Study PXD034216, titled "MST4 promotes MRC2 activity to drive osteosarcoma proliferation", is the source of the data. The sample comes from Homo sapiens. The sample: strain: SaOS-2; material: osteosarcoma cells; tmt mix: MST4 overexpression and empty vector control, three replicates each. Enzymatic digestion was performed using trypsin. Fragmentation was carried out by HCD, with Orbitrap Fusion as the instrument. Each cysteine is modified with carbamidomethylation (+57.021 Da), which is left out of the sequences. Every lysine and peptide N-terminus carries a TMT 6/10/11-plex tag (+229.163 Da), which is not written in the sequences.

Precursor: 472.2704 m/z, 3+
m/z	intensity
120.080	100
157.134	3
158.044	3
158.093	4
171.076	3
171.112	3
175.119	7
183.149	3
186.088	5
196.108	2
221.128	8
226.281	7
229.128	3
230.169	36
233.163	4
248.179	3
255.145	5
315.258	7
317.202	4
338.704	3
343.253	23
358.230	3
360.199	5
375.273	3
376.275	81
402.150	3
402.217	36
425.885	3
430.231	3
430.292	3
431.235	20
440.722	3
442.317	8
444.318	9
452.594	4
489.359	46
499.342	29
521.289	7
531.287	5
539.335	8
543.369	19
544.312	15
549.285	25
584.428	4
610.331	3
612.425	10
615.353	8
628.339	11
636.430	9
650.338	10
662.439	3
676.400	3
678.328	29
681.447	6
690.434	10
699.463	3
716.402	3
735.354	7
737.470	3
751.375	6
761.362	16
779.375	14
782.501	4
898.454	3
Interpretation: GDFETFIK (0.99)
Mods: only the fixed ones
Elemental formula: C61[13C]8H105N11[15N]2O18
Calculated mass: 1413.7910 Da
Precursor error: -1.1 ppm
Matched intensity: 54%
Cleavages seen: 6 of 7
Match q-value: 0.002
Protein match: ATP-binding cassette sub-family F member 3 (ABCF3, Q9NUQ8)
Precursor neutral mass: 1413.789 Da
Order taken from the database: G1-D2
What each peak is: 120.080 imm. F, 376.275 y(1), 489.359 y(2), 402.217 b(2), 230.169 whole tag, 678.328 b(4), 549.285 b(3), 761.362 b(5)-H2O, 779.375 b(5), 636.430 y(3), 521.289 a(3), 737.470 y(4)